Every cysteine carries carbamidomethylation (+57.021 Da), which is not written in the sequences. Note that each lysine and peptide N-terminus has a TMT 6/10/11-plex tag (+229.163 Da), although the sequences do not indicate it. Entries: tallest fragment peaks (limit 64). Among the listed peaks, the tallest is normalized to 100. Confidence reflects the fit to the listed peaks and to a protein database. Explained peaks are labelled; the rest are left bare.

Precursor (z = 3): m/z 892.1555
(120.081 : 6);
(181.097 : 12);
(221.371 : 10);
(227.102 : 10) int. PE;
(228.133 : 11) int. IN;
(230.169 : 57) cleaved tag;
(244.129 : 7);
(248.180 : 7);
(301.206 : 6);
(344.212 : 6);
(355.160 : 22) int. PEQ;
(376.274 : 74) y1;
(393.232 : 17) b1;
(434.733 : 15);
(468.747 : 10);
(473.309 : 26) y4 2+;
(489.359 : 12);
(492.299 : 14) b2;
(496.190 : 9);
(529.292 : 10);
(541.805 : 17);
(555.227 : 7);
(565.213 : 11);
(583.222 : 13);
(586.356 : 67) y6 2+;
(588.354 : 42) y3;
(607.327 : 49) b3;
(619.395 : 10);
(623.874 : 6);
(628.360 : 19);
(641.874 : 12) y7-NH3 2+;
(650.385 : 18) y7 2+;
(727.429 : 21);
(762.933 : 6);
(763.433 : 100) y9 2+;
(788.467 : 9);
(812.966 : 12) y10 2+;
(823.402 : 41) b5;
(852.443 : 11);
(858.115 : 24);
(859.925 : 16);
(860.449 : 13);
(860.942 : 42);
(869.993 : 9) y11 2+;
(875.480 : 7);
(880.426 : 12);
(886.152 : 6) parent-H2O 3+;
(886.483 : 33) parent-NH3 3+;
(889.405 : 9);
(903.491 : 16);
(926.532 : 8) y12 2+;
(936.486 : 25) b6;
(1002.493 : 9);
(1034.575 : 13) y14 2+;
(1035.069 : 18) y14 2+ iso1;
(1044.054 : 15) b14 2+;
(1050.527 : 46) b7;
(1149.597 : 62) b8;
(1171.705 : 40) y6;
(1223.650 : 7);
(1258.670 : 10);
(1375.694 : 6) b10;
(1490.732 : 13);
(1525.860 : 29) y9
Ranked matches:
#1 YVDSEINVPEQPEKPDK (almost certain)
Modified residues: only the fixed ones
Calculated mass: 2673.4470 Da
Precursor error: -0.9 ppm
Cleavages seen: 12 of 16
Taxon: Oceanidesulfovibrio marinus
Neutral mass: 2673.445 Da
Residues the ladder does not order: S4-E5, P9-E10, P12-E13, P15-D16

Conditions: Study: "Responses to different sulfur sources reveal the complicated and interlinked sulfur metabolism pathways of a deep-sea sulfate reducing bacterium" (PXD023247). Material from Oceanidesulfovibrio marinus was analysed. The peptides result from digestion with trypsin. Fragmentation was carried out by HCD, with Q Exactive Plus as the instrument.